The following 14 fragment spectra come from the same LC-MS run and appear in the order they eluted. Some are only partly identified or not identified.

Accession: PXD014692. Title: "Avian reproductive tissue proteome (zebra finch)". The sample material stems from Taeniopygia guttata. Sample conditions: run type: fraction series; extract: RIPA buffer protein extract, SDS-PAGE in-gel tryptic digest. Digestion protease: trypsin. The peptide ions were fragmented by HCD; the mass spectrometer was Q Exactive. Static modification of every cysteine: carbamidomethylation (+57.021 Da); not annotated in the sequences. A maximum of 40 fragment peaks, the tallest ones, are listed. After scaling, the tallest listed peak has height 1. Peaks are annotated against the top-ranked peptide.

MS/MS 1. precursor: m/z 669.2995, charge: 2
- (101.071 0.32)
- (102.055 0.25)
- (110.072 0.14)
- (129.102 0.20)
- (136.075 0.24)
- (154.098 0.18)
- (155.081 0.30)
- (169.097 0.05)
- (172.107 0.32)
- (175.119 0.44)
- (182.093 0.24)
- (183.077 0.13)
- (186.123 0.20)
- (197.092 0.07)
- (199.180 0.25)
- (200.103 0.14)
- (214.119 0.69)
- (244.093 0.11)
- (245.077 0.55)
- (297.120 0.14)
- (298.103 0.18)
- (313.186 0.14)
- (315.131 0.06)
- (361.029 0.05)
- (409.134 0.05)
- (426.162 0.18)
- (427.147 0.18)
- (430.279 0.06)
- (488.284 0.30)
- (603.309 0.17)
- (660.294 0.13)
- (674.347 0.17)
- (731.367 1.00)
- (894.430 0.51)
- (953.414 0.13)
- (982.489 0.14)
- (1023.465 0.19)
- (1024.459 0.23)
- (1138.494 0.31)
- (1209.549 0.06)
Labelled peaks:
a1 101.071
immonium E 102.055
immonium Y 136.075
a2 172.107
y1 175.119
b2-H2O 182.093
b2-NH3 183.077
b2 200.103
internal GAD 244.093
internal DE 245.077
b3-H2O 297.120
b3-NH3 298.103
b3 315.131
b4-H2O 426.162
b4-NH3 427.147
y4 488.284
y5 603.309
precursor-H2O(2+) 660.294
y6 674.347
y7 731.367
y8 894.430
y9 1023.465
y9 isotope 1024.459
y10 1138.494
y11 1209.549
Rank 1: QADEYGADALER [99%]
Calculated mass: 1336.5895 Da
Precursor error: -3.8 ppm
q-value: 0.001
Cleavage: one end was not made by the enzyme

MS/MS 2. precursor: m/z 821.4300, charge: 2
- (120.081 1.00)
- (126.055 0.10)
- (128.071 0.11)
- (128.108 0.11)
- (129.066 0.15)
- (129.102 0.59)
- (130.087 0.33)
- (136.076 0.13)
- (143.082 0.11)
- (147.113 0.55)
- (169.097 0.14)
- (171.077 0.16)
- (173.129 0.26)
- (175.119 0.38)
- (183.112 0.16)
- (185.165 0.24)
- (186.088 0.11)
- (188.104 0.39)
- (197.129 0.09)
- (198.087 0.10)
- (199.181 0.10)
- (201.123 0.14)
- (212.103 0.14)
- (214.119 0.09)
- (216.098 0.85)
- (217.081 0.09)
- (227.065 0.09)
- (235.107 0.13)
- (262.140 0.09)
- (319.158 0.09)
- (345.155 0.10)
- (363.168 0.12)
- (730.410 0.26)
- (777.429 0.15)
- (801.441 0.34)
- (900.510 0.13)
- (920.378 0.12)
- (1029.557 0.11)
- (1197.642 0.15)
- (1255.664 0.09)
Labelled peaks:
y1-H2O 129.102
y1-NH3 130.087
y1 147.113
a2 173.129
b2-H2O 183.112
b2 201.123
internal GGP 212.103
y2 262.140
y3 319.158
y7 730.410
y8 801.441
y9 900.510
y10 1029.557
y12 1197.642
Rank 1: VTQ(+0.98)GGPAEVAGLQIGDK isolated at M+1 [85%]
Calculated mass: 1639.8417 Da
Source protein: Tax1-binding protein 3 (TAX1BP3, A0A674HN13)

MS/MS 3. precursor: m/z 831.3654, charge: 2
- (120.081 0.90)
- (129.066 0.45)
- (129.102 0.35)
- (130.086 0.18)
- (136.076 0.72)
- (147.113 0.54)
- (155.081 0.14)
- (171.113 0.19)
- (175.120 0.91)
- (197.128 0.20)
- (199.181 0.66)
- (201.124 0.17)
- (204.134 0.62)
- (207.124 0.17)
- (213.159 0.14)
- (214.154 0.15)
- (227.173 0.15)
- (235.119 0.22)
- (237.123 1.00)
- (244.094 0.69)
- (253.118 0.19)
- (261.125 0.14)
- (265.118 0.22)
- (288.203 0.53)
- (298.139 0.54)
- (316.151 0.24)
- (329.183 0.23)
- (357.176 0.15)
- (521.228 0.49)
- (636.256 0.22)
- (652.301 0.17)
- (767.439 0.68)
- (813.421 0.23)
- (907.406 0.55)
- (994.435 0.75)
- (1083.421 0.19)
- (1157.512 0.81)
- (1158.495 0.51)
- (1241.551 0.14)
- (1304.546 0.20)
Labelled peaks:
b2 129.066
immonium Y 136.076
y1 175.120
b3 244.094
a4 329.183
b4 357.176
y3 521.228
y4 636.256
y7 907.406
y8 994.435
y9 1157.512
y10 1304.546
Rank 1: GADIM(+15.99)YSGTLDCWR isolated at M+1 [50%]; or GADIM(+15.99)YSGTIDCWR isolated at M+1 [50%]
These differ only by I and L, which have the same mass.

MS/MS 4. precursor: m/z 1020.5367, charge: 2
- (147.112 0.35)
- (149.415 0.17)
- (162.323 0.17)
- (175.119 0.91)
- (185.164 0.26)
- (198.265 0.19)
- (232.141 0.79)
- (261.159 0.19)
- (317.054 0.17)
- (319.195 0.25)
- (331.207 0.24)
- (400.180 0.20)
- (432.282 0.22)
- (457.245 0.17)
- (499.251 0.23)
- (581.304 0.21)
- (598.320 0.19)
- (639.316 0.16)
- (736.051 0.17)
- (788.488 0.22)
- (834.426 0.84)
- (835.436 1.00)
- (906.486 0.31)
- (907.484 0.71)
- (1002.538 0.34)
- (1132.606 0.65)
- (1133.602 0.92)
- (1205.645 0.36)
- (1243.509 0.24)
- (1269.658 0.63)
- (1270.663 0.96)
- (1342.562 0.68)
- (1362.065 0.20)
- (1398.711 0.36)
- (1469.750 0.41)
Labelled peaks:
y1 175.119
y2 232.141
y3 331.207
b5 457.245
y7 834.426
y7 isotope 835.436
b9 907.484
b10-H2O 1002.538
y10 1132.606
y10 isotope 1133.602
b12 1205.645
y11 1269.658
y11 isotope 1270.663
y12 1398.711
y13 1469.750
Rank 1: IGTGQLAQ(+0.98)HIGQPVCFVGR isolated at M+1 [70%]; or IGTGQLAQHIGQPVCFVGR isolated at M+2 [20%]
The 1 Da shift has two readings: isotope or deamidation.
Source protein: Replication protein A3 (RPA3, A0A674GXB1)

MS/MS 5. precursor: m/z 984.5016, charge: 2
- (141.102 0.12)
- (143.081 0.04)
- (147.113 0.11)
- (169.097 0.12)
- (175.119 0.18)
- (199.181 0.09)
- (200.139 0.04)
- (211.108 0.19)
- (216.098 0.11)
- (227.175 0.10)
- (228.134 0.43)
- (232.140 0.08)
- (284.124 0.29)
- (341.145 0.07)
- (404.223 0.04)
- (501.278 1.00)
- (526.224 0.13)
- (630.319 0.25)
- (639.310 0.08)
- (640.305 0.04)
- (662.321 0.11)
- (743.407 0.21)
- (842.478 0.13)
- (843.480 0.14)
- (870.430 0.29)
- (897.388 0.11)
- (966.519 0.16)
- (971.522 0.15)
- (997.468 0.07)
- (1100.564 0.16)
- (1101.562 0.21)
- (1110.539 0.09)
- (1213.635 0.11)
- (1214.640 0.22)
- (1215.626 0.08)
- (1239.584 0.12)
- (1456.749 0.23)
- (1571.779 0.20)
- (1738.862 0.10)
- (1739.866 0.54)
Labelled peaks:
internal PA-CO 141.102
internal PA 169.097
y1 175.119
a2 200.139
b2-NH3 211.108
b2 228.134
y2 232.140
internal PAD 284.124
internal PADG 341.145
y4 404.223
y5 501.278
y6 630.319
y7 743.407
y8 842.478
y8 isotope 843.480
y17(2+) 870.430
y9 971.522
y10 1100.564
y10 isotope 1101.562
y11 1213.635
y11 isotope 1214.640
y14 1456.749
y15 1571.779
y17 1739.866
Rank 1: VQPADGGQ(+0.98)LEEVLEPATGR isolated at M+1 [55%]; or VQPADGGQLEEVLEPATGR isolated at M+2 [35%]
The 1 Da shift has two readings: isotope or deamidation.
Source protein: Aldehyde dehydrogenase 9 family member A1 (ALDH9A1, H1A3Y9)

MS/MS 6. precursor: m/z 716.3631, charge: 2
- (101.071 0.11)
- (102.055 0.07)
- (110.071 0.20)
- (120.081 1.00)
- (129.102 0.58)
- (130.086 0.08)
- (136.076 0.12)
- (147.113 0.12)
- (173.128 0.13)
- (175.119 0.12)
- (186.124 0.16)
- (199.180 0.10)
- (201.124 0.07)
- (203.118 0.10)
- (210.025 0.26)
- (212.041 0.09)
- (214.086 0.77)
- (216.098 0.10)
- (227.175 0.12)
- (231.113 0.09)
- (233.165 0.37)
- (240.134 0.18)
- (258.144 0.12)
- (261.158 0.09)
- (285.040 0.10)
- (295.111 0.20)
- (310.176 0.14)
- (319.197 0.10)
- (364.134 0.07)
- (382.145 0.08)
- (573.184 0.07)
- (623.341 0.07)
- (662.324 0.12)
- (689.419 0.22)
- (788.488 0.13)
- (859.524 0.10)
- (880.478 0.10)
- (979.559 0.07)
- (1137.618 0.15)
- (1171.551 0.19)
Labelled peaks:
immonium E 102.055
immonium F 120.081
immonium Y 136.076
b2-CH4SO 231.113
internal SAV-H2O 240.134
internal SAV 258.144
b2 295.111
y2 310.176
b3-H2O 364.134
b3 382.145
y5 623.341
y8 880.478
y9 979.559
y11 1137.618
Rank 1: FM(+15.99)SAVASVLAEKY [99%]
Calculated mass: 1430.7116 Da
Precursor error: +0.1 ppm
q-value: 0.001
Source protein: Hemoglobin alpha, subunit D (HBAD, B5FXM1)
Cleavage: one end was not made by the enzyme

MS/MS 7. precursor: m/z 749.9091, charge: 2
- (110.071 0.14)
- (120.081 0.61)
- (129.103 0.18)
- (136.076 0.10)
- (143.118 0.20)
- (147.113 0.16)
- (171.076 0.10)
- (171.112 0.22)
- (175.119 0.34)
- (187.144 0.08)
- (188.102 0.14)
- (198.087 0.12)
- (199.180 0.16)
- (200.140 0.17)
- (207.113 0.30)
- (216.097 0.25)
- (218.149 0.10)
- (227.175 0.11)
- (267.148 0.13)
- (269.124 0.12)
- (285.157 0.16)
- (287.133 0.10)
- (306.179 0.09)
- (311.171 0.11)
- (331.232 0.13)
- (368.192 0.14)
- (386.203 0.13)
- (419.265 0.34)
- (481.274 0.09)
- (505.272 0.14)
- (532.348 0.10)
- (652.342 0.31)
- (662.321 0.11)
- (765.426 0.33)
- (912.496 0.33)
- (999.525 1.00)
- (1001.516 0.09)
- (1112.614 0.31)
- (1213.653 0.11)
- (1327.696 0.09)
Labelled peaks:
immonium F 120.081
a2 143.118
b2 171.112
y1 175.119
internal NT-CO 188.102
internal NT-H2O 198.087
internal NT 216.097
b3-H2O 267.148
internal ANT-H2O 269.124
b3 285.157
internal ANT 287.133
b4-H2O 368.192
b4 386.203
b5-H2O 481.274
y5 505.272
y6 652.342
y7 765.426
y8 912.496
y9 999.525
y10 1112.614
y11 1213.653
y12 1327.696
Rank 1: VANTLSFLFSTAAR isolated at M+1 [99%]
Calculated mass: 1496.7987 Da
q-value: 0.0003
Source protein: COMM domain-containing protein 6 (COMMD6, H0ZQL0)

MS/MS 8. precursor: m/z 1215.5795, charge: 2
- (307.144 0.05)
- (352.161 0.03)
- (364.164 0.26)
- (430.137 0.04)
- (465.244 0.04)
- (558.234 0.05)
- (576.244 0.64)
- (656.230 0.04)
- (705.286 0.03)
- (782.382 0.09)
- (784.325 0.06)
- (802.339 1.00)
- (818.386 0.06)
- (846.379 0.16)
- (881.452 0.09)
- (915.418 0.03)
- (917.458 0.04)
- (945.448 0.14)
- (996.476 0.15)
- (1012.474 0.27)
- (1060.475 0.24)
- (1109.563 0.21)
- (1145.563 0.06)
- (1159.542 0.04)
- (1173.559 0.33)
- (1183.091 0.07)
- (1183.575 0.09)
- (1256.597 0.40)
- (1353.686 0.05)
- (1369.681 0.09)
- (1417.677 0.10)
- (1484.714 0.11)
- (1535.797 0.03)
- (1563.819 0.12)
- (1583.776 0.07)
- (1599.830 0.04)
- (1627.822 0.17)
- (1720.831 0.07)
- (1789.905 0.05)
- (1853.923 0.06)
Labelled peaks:
y2 307.144
internal HVD 352.161
y3 364.164
internal PDGC 430.137
internal LHVD 465.244
y5-H2O 558.234
y5 576.244
internal PEPDGC 656.230
y6 705.286
b7-CH4SO 782.382
y7-H2O 784.325
y7 802.339
a7 818.386
b7 846.379
b8-CH4SO 881.452
y8 915.418
y16(2+) 917.458
b8 945.448
b9-CH4SO 996.476
y9 1012.474
b9 1060.475
b10-CH4SO 1109.563
a10 1145.563
y10 1159.542
b10 1173.559
y11 1256.597
b12-CH4SO 1353.686
y12 1369.681
b12 1417.677
y13 1484.714
b14-CH4SO 1563.819
y14 1583.776
a14 1599.830
b14 1627.822
y15 1720.831
b16-CH4SO 1789.905
b16 1853.923
Rank 1: VYGEM(+15.99)LHVDIPFPIPEPDGCK isolated at M+1 [99%]
Calculated mass: 2428.1443 Da
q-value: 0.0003
Source protein: NPC intracellular cholesterol transporter 2 (NPC2, H1A123)

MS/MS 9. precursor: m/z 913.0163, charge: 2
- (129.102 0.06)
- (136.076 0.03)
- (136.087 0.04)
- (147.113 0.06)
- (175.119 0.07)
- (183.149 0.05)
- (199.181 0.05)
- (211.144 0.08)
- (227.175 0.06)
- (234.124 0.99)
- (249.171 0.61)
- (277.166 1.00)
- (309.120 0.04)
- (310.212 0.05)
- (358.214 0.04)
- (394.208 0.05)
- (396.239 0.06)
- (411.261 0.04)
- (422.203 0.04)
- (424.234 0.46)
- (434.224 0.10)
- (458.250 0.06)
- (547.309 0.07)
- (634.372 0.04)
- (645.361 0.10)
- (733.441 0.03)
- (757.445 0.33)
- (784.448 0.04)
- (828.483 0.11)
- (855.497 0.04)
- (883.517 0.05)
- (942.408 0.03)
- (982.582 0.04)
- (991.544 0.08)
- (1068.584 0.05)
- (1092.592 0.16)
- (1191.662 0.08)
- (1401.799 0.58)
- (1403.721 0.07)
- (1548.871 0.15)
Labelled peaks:
y1-H2O 129.102
immonium Y 136.076
y1 147.113
internal PL-CO 183.149
internal II-CO 199.181
internal PL 211.144
internal II 227.175
a2 249.171
b2 277.166
internal PLV 310.212
internal FPL 358.214
a3 396.239
internal PLVT 411.261
b3 424.234
y4 434.224
y5 547.309
b5 634.372
internal PLVTYA 645.361
b6 733.441
y7 757.445
y8 828.483
y9 991.544
b9 1068.584
y10 1092.592
y11 1191.662
y13 1401.799
y14 1548.871
Rank 1: (+26.02)-IHFPLVTYAPIISAEK [85%]
Calculated mass: 1824.0186 Da
Precursor error: -0.3 ppm
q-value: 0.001
Source protein: Tubulin alpha chain (LOC100229371, A0A674GS85)

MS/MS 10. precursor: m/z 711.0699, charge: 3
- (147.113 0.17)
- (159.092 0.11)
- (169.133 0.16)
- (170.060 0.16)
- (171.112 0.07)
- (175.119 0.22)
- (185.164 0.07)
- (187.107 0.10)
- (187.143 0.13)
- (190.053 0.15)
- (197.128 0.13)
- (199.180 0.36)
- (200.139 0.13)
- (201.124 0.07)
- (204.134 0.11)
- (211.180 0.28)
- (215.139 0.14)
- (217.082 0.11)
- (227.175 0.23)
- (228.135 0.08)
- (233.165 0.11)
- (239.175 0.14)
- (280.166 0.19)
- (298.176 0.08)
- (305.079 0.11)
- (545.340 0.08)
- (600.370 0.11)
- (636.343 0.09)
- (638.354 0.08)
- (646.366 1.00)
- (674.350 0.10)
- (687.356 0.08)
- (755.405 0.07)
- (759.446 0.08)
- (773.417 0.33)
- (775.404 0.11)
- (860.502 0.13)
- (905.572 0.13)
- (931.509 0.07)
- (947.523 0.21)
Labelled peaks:
y1 175.119
internal PVT-H2O 280.166
internal PVT 298.176
y5 646.366
b6 674.350
b7-H2O 755.405
y6 759.446
b7 773.417
y7 860.502
y8 947.523
Rank 1: APQTLYVPVTLSTIPVFQR isolated at M+1 [90%]
Calculated mass: 2129.1885 Da
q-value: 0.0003

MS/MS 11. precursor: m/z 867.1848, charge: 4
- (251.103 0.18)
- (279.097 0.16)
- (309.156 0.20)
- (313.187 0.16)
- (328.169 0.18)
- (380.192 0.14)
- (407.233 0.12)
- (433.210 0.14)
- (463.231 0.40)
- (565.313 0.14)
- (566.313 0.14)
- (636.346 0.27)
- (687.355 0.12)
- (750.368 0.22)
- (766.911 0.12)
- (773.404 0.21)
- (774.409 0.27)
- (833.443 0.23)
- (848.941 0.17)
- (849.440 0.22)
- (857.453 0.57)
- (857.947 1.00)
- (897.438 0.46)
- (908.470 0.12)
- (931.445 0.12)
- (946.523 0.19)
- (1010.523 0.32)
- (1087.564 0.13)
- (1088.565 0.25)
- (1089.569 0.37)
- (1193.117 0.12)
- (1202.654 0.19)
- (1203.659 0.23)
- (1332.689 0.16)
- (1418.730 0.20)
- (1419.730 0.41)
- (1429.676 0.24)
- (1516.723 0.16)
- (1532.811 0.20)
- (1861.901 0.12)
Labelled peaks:
internal PPN 309.156
b3-H2O 328.169
internal PPNA 380.192
y3 407.233
b4 433.210
y6 750.368
y7-CH4SO 833.443
y7 897.438
b18(2+) 931.445
y8-CH4SO 946.523
y8 1010.523
y20(2+) 1089.569
b18 1861.901
Rank 1: MTISPDYAYGSTGHPGIIPPNATLIFDVELM(+15.99)K isolated at M+1 [55%]

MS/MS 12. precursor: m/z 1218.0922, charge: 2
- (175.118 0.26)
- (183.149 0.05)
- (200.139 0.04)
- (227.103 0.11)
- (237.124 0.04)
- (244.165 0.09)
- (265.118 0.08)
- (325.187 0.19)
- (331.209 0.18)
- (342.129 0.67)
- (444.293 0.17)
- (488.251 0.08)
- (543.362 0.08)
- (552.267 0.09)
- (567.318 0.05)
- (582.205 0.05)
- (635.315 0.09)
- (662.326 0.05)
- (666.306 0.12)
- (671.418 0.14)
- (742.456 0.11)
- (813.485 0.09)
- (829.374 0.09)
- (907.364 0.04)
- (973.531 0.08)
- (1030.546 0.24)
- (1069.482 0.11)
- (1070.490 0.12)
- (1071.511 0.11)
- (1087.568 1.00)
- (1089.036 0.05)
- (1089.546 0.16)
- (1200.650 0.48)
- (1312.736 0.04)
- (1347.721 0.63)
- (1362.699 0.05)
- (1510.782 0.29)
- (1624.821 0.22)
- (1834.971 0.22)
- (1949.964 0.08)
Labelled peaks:
y1 175.118
internal EP 227.103
internal PLN 325.187
y3 331.209
internal PED 342.129
y4 444.293
internal PLNY 488.251
y5 543.362
internal PEDPL 552.267
b5-H2O 582.205
internal PLNYF 635.315
internal PEDPLN 666.306
y7 671.418
y8 742.456
y9 813.485
b8-NH3 907.364
y10 973.531
y11 1030.546
y12 1087.568
y13 1200.650
y14 1347.721
y15 1510.782
y16 1624.821
y18 1834.971
Rank 1: EEPEDPLNYFIGGCAAGAVLGVR isolated at M+1 [99%]
Calculated mass: 2433.1635 Da
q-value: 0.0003

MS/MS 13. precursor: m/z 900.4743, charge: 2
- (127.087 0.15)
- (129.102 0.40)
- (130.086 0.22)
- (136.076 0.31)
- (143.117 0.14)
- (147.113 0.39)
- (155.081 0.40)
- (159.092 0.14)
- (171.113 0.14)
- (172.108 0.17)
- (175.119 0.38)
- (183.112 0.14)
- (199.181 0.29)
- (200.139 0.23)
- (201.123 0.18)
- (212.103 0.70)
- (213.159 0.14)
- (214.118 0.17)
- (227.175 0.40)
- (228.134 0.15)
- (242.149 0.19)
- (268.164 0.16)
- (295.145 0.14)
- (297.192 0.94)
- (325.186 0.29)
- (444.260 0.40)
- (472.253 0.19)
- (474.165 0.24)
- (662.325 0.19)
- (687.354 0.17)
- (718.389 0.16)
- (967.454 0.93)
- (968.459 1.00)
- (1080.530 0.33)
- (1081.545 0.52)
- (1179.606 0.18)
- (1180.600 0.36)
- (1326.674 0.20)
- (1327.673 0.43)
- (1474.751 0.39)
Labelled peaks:
a2 127.087
y1-H2O 129.102
y1-NH3 130.086
y1 147.113
b2 155.081
b3 212.103
internal PGL 268.164
a4 297.192
b4 325.186
a5 444.260
b5 472.253
internal PCTD 474.165
b7 718.389
y8 967.454
y8 isotope 968.459
y9 1080.530
y10 1179.606
y10 isotope 1180.600
y11 1326.674
y11 isotope 1327.673
Rank 1: GPGLFFVLPCTDSFIK isolated at M+2 [99%]
Calculated mass: 1796.9171 Da
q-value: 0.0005
Source protein: Stomatin (STOM, H0Z8M8)

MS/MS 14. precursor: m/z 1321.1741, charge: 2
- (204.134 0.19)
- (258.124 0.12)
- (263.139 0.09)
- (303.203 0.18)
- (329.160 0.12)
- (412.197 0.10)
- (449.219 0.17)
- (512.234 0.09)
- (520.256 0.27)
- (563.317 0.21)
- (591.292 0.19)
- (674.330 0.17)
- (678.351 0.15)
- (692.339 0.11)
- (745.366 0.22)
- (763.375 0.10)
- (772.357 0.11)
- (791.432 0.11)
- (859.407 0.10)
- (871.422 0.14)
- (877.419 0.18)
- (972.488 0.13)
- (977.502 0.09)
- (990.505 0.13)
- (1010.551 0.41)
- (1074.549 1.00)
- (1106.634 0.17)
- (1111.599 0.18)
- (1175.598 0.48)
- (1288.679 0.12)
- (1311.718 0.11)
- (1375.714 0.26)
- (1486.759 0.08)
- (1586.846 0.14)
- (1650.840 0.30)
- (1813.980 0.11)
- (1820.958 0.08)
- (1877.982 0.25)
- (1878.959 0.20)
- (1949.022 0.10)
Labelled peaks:
y2 204.134
internal WA 258.124
b2 263.139
y3 303.203
internal WAA 329.160
b3 449.219
internal PGEID 512.234
b4 520.256
y5 563.317
b5 591.292
b6-H2O 674.330
y6 678.351
b6 692.339
b7-H2O 745.366
b7 763.375
y7 791.432
b9-H2O 859.407
b9 877.419
b10-H2O 972.488
y9 977.502
b10 990.505
y10-CH4SO 1010.551
y10 1074.549
y11-CH4SO 1111.599
y11 1175.598
y12 1288.679
y13-CH4SO 1311.718
y13 1375.714
y14-NH3 1486.759
y15-CH4SO 1586.846
y15 1650.840
y18-CH4SO 1813.980
y17 1820.958
y18 1877.982
Rank 1: YVWAATAGGIFQSITPGEIDM(+15.99)IVGK isolated at M+1 [99%]
Calculated mass: 2639.3305 Da
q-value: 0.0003
Source protein: Profilin (PFN2, A0A674GRB4)